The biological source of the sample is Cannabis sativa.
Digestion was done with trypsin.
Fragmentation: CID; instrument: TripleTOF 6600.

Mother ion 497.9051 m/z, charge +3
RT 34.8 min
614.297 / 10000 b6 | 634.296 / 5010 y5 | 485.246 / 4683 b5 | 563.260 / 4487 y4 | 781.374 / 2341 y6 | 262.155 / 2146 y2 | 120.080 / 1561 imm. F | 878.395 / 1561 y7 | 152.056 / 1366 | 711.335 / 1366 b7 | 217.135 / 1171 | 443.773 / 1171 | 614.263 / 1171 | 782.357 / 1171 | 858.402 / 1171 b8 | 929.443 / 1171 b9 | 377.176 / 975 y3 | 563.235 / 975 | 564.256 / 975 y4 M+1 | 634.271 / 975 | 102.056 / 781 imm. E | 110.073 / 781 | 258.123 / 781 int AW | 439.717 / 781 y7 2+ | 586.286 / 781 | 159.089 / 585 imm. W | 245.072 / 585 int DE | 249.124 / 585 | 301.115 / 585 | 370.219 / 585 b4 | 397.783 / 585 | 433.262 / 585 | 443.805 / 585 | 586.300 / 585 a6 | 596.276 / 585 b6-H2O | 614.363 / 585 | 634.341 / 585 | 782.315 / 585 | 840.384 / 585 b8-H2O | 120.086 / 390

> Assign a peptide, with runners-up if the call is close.
RGGVDEPFAWDSR
Conf.: 99%

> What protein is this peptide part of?
Ribonuclease (F8388_003938, A0A7J6GP72), residues 70 to 82 (other genes whose proteins hold it: 1).